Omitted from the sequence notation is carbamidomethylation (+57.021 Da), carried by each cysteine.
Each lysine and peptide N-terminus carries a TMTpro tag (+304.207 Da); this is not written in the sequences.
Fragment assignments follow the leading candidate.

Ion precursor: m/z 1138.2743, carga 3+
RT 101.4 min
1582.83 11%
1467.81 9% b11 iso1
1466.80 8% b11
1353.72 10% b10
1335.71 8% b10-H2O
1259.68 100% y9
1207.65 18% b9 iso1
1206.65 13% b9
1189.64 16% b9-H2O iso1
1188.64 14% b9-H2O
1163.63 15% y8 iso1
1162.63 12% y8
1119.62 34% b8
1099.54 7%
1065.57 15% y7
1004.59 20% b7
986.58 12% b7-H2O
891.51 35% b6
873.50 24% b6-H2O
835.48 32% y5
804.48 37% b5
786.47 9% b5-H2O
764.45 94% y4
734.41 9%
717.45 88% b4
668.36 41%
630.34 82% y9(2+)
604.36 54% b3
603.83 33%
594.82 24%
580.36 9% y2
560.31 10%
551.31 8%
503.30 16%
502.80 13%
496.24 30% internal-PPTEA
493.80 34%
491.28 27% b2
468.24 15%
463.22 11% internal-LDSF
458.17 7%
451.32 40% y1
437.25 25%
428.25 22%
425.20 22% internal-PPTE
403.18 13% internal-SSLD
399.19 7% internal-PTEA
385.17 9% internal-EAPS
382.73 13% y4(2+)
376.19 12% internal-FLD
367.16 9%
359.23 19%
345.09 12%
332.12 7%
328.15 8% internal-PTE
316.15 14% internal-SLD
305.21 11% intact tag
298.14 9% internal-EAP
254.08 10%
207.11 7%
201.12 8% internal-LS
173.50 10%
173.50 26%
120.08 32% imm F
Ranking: {"GELLSSLDSFLDCSLVLPPTEAPSEK": 0.99}
PTMs: only the fixed ones; Calculated monoisotopic mass: 3411.7980 Da; Mass error: +0.9 ppm; Explained intensity: 73%; Bonds covered: 17 of 25; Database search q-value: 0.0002; Measured neutral mass: 3411.801 Da; Stretches of unproven order: G1-E2, D12-L17, T20-E21, P23-S24

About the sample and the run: The origin of the sample is Rattus norvegicus. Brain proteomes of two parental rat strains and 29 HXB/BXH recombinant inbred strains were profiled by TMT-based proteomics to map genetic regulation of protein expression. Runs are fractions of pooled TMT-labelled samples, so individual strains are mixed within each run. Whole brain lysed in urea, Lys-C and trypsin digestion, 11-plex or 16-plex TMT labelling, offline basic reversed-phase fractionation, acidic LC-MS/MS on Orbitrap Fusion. Sample details: material: whole brain. The digesting enzyme was trypsin. Instrument used: Orbitrap Fusion. Fragmentation used: HCD.